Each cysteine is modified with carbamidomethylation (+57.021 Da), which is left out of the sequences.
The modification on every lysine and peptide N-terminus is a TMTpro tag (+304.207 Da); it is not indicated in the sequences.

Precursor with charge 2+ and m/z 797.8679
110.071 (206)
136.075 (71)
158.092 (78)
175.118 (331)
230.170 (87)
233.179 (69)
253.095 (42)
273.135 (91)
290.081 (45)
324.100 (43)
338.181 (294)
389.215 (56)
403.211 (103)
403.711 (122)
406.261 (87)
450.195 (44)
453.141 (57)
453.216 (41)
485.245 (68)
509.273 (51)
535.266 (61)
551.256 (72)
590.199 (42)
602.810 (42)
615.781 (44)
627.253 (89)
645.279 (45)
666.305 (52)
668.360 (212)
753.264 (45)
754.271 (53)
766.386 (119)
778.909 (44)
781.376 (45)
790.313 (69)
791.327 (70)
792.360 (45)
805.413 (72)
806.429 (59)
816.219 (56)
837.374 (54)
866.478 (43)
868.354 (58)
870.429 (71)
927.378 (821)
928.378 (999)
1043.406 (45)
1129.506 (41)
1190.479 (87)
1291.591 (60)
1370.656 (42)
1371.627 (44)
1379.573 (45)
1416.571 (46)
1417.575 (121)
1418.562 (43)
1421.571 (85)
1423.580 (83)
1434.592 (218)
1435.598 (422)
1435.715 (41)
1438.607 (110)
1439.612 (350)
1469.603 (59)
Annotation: 175.118 -> y1; 338.181 -> y2; 627.253 -> y4; 790.313 -> y5; 927.378 -> y6; 406.261 -> b1; 668.360 -> b3; 805.413 -> b4; 403.211 -> b4^2; 158.092 -> y1-17; 450.195 -> y3-17; 453.141 -> internal YCE; 590.199 -> internal HYCE; 110.071 -> immonium H; 136.075 -> immonium Y
Top candidate: TFDHYCEYR (99%)
Modifications: only the fixed ones
Chemical formula: C65[13C]7H100N16[15N]2O21S
Theoretical neutral mass: 1593.7207 Da
Precursor error: +0.4 ppm
Intensity explained: 35%
Backbone bonds with an ion: 6 of 8
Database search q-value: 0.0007
Source protein: Cytoplasmic dynein 1 heavy chain 1 (DYNC1H1, Q14204)
Observed mass: 1593.721 Da

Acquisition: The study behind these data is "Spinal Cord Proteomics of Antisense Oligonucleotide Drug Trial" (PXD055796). Organism: Homo sapiens. Conditions of this sample: run type: fraction series; material: spinal cord tissue; extract: high-pH reversed-phase peptide fraction; fraction: 57. The peptides result from digestion with trypsin. Instrument: Orbitrap Astral (fragmentation by HCD).